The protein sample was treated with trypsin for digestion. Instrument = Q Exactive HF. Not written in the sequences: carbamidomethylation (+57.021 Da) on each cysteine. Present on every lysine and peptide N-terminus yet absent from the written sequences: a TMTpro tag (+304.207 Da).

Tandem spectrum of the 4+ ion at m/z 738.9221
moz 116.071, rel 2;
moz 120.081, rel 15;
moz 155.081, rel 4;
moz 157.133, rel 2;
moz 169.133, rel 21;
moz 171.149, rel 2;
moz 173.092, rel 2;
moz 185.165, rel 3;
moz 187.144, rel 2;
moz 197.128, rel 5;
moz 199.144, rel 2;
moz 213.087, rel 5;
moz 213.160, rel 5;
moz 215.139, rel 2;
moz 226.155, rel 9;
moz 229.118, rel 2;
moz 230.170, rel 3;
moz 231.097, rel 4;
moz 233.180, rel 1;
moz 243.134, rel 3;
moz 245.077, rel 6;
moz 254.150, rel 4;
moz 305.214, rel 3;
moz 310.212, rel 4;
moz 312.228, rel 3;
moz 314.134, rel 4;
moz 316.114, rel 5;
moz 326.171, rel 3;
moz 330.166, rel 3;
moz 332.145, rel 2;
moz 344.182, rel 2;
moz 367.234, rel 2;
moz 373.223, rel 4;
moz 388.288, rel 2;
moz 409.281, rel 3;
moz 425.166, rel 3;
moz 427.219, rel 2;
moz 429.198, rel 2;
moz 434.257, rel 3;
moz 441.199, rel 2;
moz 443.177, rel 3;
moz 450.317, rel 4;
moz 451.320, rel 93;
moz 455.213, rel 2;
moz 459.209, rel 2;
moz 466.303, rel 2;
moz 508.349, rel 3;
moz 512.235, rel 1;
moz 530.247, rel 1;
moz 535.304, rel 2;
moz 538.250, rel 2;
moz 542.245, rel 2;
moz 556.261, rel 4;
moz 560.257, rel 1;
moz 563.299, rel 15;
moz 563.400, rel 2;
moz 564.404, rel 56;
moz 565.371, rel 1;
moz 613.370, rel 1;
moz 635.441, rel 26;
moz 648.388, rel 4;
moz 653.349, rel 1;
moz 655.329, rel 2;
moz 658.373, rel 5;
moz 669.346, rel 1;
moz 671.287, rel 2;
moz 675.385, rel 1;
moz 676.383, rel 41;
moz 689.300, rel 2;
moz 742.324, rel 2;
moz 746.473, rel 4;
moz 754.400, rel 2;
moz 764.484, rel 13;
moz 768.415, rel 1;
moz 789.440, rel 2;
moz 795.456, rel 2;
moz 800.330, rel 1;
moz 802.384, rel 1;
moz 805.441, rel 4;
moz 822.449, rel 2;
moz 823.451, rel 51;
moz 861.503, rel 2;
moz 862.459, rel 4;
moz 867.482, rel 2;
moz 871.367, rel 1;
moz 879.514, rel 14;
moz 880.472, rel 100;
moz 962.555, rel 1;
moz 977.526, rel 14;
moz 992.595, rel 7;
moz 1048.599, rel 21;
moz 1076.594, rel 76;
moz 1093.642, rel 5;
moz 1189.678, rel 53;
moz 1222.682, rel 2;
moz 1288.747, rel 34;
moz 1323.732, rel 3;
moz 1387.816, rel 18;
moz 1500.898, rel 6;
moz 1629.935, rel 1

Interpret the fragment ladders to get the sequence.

The precursor m/z of 738.9221 at charge 4+ translates to a neutral mass of 2951.659 Da.

The y series goes from the C-terminus, and its starting value is water plus a proton (19.018):
y1 451.320: +432.302 = K(+304.21)
y2 564.404: +113.084 = L/I
y3 635.441: +71.037 = A
y4 764.484: +129.043 = E
y5 879.514: +115.030 = D
y6 992.595: +113.081 = L/I
y7 1093.642: +101.047 = T
y8 1222.682: +129.040 = E
y9 1323.732: +101.050 = T
Difference between MH+ and the last y ion: 1628.93 = a gap, not read here

Reading from the N-terminal end, the b series starts at a proton (1.007):
b1 434.257: +433.250 = E with the terminal +304.21
b2 563.299: +129.042 = E
b3 676.383: +113.084 = L/I
b4 823.451: +147.068 = F
b5 880.472: +57.021 = G
b6 977.526: +97.054 = P
b7 1076.594: +99.068 = V
b8 1189.678: +113.084 = L/I
b9 1288.747: +99.069 = V
b10 1387.816: +99.069 = V
b11 1500.898: +113.082 = L/I
b12 1629.935: +129.037 = E

For the matched peptide, EEIFGPVLVVLETETLDEAIK, the calculated mass is 2951.660 Da. Caveat: nothing in these steps tells L from I.

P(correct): 99%
What each peak is: 451.320 is y1, 564.404 is y2, 635.441 is y3, 764.484 is y4, 879.514 is y5, 992.595 is y6, 1093.642 is y7, 1222.682 is y8, 1323.732 is y9, 434.257 is b1, 563.299 is b2, 676.383 is b3, 823.451 is b4, 880.472 is b5, 977.526 is b6, 1076.594 is b7, 1189.678 is b8, 1288.747 is b9, 1387.816 is b10, 1500.898 is b11, 1629.935 is b12, 746.473 is y4-H2O, 861.503 is y5-H2O, 658.373 is b3-H2O, 805.441 is b4-H2O, 862.459 is b5-H2O, 535.304 is a2, 648.388 is a3, 795.456 is a4, 1048.599 is a7, 155.081 is internal GP, 169.133 is internal PV-CO, 171.149 is internal VV-CO, 185.165 is internal VL-CO, 187.144 is internal TL-CO, 197.128 is internal PV, 199.144 is internal VV, 213.087 is internal ET-H2O, 213.160 is internal VL, 215.139 is internal TL, 229.118 is internal LD, 231.097 is internal ET, 243.134 is internal EI, 245.077 is internal DE, 254.150 is internal GPV, 310.212 is internal PVL, 312.228 is internal VLV, 314.134 is internal TET-H2O, 316.114 is internal DEA, 326.171 is internal LET-H2O, 330.166 is internal TLD, 332.145 is internal TET, 344.182 is internal LET, 367.234 is internal GPVL, 409.281 is internal PVLV, 429.198 is internal LDEA, 459.209 is internal ETLD, 508.349 is internal PVLVV, 120.081 is imm F, 305.214 is tag ion